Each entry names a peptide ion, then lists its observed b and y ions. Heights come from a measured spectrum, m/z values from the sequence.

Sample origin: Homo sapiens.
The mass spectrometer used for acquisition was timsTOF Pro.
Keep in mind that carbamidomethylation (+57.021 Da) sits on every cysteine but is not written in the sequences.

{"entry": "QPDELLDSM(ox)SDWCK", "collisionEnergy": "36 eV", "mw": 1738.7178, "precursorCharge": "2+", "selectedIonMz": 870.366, "mz_array": [307.143,341.146,470.188,493.223,608.250,695.282,696.356,811.383,842.317,929.349,1044.376,1157.460], "intensity_array": [93.6,77.1,66.1,94.5,100.0,77.1,94.5,56.9,8.3,33.0,94.5,78.0], "annotation": ["y2","b3","b4","y3","y4","y5","b6","b7","y6","y7","y8","y9"]}

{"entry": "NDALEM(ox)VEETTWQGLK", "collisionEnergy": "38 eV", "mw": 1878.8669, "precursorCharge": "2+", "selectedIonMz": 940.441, "mz_array": [301.114,317.218,414.198,445.277,631.356,690.276,732.404,789.345,833.452,962.494,1047.430,1091.537,1190.605], "intensity_array": [81.0,84.3,56.2,58.7,47.1,43.8,69.4,100.0,81.0,14.9,18.2,28.9,18.2], "annotation": ["b3","y3","b4","y4","y5","b6","y6","b7","y7","y8","b9","y9","y10"]}

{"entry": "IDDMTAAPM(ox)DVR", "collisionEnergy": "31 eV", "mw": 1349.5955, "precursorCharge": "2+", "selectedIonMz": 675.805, "mz_array": [229.118,274.187,344.145,389.214,475.186,536.250,576.233,633.302,647.271,704.340,718.308,775.377,876.424,1007.465,1122.492,1237.519], "intensity_array": [28.7,42.4,100.0,29.6,33.1,36.0,14.3,79.6,29.3,29.9,30.6,71.7,24.8,14.3,10.8,8.0], "annotation": ["b2","y2","b3","y3","b4","y4","b5","y5","b6","y6","b7","y7","y8","y9","y10","y11"]}

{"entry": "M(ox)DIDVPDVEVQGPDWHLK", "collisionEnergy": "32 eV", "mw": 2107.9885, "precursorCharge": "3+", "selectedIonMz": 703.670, "mz_array": [263.070,376.154,490.751,491.181,540.285,583.335,590.249,654.341,687.302,698.362,760.381,795.415,802.329,809.915,852.436,867.428,901.397,980.495,981.484,1030.440], "intensity_array": [49.4,49.4,73.9,27.8,67.6,64.2,33.0,37.5,72.2,47.7,46.0,69.3,39.8,40.9,100.0,46.6,56.2,36.4,30.1,29.5], "annotation": ["b2","b3","y8 2+","b4","y9 2+","y4","b5","y11 2+","b6","y5","y13 2+","y6","b7","y14 2+","y7","y15 2+","b8","y8","y17 2+","b9"]}

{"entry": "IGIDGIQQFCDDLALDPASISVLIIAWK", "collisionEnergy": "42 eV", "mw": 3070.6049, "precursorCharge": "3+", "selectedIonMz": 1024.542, "mz_array": [399.224,404.229,456.245,517.313,569.329,630.397,649.398,697.388,743.481,825.446,842.550,929.582,972.515,1129.698,1297.788,1362.599,1546.721], "intensity_array": [54.4,55.1,61.8,44.1,47.1,37.5,100.0,69.9,72.1,49.3,16.2,86.0,50.7,39.7,64.0,61.0,61.0], "annotation": ["b4","y3","b5","y4","b6","y5","y12 2+","b7","y6","b8","y7","y8","b9","y10","y12","b12","b14"]}

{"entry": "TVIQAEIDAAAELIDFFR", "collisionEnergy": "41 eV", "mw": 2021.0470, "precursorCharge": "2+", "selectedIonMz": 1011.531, "mz_array": [442.266,513.303,642.346,755.430,810.451,870.457,939.493,1010.531,1012.531,1152.605,1212.611,1267.632,1380.716,1580.796], "intensity_array": [93.1,94.2,81.6,42.5,85.1,90.8,91.9,59.8,10.3,88.5,100.0,52.9,94.2,54.0], "annotation": ["b4","b5","b6","b7","y6","b8","y7","y8","b10","y10","b12","y11","y12","y14"]}

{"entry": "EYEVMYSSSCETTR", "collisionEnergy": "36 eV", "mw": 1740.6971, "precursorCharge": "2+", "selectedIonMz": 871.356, "mz_array": [293.113,422.156,506.257,521.224,652.265,666.288,753.320,815.328,840.352,902.360,927.384,989.392,1090.447,1221.487,1320.556], "intensity_array": [77.0,100.0,27.0,59.9,7.2,42.1,69.1,36.8,29.0,57.9,15.8,34.2,12.5,32.9,25.7], "annotation": ["b2","b3","y4","b4","b5","y5","y6","b6","y7","b7","y8","b8","y9","y10","y11"]}

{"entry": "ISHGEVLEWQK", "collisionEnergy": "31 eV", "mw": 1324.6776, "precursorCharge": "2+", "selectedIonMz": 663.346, "mz_array": [275.171,338.182,395.204,461.251,524.246,590.293,623.315,703.377,736.399,802.446,865.441,931.488,988.510,1125.569,1179.579,1212.601], "intensity_array": [40.8,40.0,76.9,51.6,45.4,92.3,90.0,81.5,40.0,8.5,56.9,100.0,76.2,36.2,70.8,81.5], "annotation": ["y2","b3","b4","y3","b5","y4","b6","y5","b7","y6","b8","y7","y8","y9","b10","y10"]}

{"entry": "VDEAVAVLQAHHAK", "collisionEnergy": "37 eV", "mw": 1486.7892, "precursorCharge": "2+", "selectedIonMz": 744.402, "mz_array": [215.103,344.145,355.209,415.182,492.268,514.251,563.305,585.288,684.356,691.363,804.448,903.516,925.499,974.553,996.536,1073.621,1144.659], "intensity_array": [31.4,61.3,85.4,48.7,12.0,28.3,66.0,100.0,36.1,37.2,59.2,28.3,37.7,6.3,24.6,20.9,25.7], "annotation": ["b2","b3","y3","b4","y4","b5","y5","b6","b7","y6","y7","y8","b9","y9","b10","y10","y11"]}